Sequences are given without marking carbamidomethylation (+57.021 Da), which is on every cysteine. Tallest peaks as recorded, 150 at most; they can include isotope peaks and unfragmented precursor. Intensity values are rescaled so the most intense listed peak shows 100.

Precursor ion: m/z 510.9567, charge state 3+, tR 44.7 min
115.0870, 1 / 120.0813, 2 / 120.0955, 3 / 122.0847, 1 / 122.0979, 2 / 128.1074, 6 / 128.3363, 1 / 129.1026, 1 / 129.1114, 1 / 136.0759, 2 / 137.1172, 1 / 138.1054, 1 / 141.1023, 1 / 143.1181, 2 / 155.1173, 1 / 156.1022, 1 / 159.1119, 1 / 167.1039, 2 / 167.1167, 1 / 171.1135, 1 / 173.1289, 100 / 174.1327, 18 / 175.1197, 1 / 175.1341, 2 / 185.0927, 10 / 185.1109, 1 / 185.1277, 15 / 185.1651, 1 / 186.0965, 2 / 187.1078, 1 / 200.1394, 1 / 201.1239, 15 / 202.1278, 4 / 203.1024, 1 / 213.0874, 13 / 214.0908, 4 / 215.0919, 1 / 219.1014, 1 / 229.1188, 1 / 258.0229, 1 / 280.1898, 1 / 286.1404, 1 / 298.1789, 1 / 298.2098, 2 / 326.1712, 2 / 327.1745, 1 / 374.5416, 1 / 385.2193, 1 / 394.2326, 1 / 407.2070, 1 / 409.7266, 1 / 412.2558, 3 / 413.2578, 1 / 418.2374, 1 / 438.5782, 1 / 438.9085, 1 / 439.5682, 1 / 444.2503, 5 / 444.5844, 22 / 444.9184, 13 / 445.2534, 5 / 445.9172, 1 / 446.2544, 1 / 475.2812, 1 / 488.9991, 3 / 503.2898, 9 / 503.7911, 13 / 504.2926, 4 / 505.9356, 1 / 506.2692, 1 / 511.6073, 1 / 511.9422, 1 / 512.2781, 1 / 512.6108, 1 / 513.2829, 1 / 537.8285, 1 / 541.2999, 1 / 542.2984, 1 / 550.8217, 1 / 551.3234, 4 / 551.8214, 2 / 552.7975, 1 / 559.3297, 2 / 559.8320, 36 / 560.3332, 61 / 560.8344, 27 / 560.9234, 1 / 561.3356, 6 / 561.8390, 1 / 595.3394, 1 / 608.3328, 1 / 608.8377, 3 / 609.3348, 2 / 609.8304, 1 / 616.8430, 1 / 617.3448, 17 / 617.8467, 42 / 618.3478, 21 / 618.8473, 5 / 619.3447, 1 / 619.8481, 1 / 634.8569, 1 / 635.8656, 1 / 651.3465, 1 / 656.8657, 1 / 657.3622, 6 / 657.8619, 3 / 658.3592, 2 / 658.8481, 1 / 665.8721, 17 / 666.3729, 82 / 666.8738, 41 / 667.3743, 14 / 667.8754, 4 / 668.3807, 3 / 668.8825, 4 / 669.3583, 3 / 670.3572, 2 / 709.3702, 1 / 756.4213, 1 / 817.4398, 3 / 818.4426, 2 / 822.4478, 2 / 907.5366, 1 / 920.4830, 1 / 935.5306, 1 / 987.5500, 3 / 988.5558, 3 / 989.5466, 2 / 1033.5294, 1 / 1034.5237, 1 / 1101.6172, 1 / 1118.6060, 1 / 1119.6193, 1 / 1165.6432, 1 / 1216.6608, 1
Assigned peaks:
* 185.13 = y1+ +R[+10.0083]
* 298.21 = y2+ +I
* 412.26 = y3+ +N
* 541.30 = y4+ +E
* 669.36 = y5+ +Q
* 418.24 = y6++ +R[+10.0083]
* 503.29 = y8++ +GL
* 559.83 = y9++ +L
* 617.34 = y10++ +D
* 665.87 = y11++ +P
* 444.25 = y11+++
* 201.12 = b2+ +SL
* 298.18 = b3+ +P
* 167.12 = y1-H2O+
* 651.35 = y5-H2O+
* 409.73 = y6-NH3++
* 550.82 = y9-H2O++
* 551.32 = y9-NH3++
* 1216.66 = y10-NH3+
* 608.84 = y10-NH3++
* 656.87 = y11-H2O++
* 657.36 = y11-NH3++
* 173.13 = a2+
* 143.12 = int(LG-CO)
* 171.11 = int(LG)
* 185.09 = int(PD-CO)
* 213.09 = int(PD)
* 229.12 = int(DL)
* 286.14 = int(DLG)
* 326.17 = int(LPD)
* 174.13 = a2+ 13C
* 175.13 = a2+ 13C2
* 202.13 = b2+ 13C
* 214.09 = int(PD) 13C
* 215.09 = int(PD) 13C2
* 327.17 = int(LPD) 13C
* 413.26 = y3+ 13C
* 542.30 = y4+ 13C
* 551.82 = y9-NH3++ 13C
* 609.33 = y10-NH3++ 13C
* 657.86 = y11-NH3++ 13C
* 658.36 = y11-NH3++ 13C2
* 670.36 = y5+ 13C
Possible identities:
  SLPDLGLR[+10.0083]QENIR[+10.0083] [99%]
Molecular formula: C52[13C]12H111N13[15N]8O21
Theoretical neutral mass: 1529.8429 Da
Share of listed intensity explained: 41%
Bond coverage: 10 of 12
Source protein: Pyruvate carboxylase, mitochondrial (PC, P11498)
Protein positions: 356-368
Order taken from the database: S1-L2, G6-L7

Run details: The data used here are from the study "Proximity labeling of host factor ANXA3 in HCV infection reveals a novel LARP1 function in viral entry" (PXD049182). For digestion, trypsin was used. The measurements used Q Exactive as the mass spectrometer and HCD for fragmentation.